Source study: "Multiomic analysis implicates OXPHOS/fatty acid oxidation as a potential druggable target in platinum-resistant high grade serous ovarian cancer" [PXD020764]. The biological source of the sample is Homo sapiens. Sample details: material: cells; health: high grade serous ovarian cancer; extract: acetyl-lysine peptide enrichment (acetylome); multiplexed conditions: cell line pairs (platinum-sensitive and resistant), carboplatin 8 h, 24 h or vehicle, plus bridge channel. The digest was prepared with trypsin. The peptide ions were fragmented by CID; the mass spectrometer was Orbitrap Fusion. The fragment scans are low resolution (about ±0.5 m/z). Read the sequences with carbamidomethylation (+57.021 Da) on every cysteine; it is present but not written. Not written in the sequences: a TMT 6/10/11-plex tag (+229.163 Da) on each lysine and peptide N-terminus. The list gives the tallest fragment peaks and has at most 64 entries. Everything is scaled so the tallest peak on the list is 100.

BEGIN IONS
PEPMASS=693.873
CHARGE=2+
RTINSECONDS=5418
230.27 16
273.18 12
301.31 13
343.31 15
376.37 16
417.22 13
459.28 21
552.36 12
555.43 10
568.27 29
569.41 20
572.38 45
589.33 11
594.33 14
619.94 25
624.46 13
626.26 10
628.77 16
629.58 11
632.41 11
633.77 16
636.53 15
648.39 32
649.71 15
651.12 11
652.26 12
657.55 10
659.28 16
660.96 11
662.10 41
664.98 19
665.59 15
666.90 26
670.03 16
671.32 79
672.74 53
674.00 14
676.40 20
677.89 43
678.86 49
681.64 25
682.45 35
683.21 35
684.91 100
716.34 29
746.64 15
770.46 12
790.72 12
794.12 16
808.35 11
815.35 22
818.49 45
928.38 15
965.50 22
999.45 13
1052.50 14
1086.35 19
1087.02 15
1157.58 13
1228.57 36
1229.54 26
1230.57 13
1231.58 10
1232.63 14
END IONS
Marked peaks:
y5	716.34
y6	815.35
y7	928.38
y8	999.45
b1	301.31
b3	459.28
b4	572.38
b5	671.32
b6	818.49
b7	965.50
b8	1052.50
a1	273.18
parent-H2O^2	684.91
Ranked matches: {"ASALVFFSCR": "almost certain, 99%"}
Modifications: only the fixed ones
Intensity explained: 30%
Backbone bonds with an ion: 8 of 9
Species: Homo sapiens
Order not fixed by the main ion series: C9-R10